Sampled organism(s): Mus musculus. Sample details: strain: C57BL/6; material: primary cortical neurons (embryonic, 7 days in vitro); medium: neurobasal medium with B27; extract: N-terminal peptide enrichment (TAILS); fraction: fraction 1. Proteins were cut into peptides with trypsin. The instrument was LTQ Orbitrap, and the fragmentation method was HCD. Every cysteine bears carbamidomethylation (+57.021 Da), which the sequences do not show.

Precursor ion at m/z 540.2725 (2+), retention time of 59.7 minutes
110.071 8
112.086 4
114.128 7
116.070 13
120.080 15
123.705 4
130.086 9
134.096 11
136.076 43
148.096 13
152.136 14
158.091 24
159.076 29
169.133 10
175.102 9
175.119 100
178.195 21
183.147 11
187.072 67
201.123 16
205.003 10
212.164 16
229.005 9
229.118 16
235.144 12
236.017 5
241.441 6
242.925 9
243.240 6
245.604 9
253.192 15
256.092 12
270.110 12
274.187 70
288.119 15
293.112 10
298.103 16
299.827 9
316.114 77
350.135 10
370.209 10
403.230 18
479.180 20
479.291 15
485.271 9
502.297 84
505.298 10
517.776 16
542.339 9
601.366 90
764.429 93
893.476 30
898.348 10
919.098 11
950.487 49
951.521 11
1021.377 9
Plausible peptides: no confident match